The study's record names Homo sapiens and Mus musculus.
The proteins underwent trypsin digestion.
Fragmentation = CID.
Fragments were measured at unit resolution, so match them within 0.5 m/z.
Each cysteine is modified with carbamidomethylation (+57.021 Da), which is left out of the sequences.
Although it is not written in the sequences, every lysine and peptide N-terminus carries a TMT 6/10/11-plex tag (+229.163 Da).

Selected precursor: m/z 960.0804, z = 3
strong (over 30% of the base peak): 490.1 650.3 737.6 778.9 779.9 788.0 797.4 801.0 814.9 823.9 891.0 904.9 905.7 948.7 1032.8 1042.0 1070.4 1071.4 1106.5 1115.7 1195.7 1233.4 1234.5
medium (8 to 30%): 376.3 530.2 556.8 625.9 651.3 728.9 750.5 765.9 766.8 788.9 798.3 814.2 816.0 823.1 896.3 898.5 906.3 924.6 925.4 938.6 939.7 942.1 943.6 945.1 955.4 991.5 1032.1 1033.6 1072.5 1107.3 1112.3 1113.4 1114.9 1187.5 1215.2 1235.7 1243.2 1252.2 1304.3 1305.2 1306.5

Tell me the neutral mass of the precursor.
By the relation M = (m/z − 1.00728) × 3, M is 2877.219 Da.

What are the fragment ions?
376.3 y1, 490.1 y2, 530.2 b2, 556.8 b7^2+, 650.3 y3, 651.3 y3 iso1, 737.6 b10^2+, 778.9 b11-H2O^2+, 788.0 b11^2+, 797.4 y4, 798.3 y4 iso1, 814.2 b12-H2O^2+, 898.5 y5, 904.9 b13^2+, 955.4 y6, 1070.4 y7, 1071.4 y7 iso1, 1112.3 b7, 1113.4 b7 iso1, 1114.9 b17^2+, 1233.4 y8, 1252.2 b19^2+, 1304.3 y9

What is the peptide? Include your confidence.
YHGYSCDCSNTAYDGTFCNK
P(correct): 0.99